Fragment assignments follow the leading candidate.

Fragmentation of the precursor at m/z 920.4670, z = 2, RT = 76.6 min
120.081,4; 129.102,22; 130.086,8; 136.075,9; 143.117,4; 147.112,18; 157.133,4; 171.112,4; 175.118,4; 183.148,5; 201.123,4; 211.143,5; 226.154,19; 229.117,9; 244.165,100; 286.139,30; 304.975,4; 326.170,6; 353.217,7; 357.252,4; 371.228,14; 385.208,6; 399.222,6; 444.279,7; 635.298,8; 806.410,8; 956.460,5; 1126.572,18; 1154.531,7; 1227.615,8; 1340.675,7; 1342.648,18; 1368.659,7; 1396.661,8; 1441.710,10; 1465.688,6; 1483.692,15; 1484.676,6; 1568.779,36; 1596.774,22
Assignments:
147.11,y1
244.17,y2
357.25,y3
444.28,y4
1342.65,y12
1441.71,y13
806.41,y15^2
229.12,b2
286.14,b3
399.22,b4
635.30,b6
1154.53,b11
1396.66,b13
1483.69,b14
1596.77,b15
129.10,y1-18
130.09,y1-17
226.15,y2-18
1465.69,b14-18
201.12,a2
371.23,a4
1368.66,a13
1568.78,a15
143.12,internal GL-28
171.11,internal GL
183.15,internal LP-28
211.14,internal LP
385.21,internal DGLV
136.08,immonium Y
Sequence: LDGLVDTPTGYIESLPK plus a sodium ion in place of a proton (+21.982 Da), site not determined - very likely
Protein: Nucleosome assembly protein 1-like 1 (Nap1l1, P28656); Species: Mus musculus

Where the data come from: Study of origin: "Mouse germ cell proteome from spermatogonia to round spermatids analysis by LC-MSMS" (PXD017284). Sample organism: Mus musculus. Sample conditions: material: male germ cells; fraction: fraction 2. Cleaved with trypsin. Fragmentation: HCD; instrument: Q Exactive HF.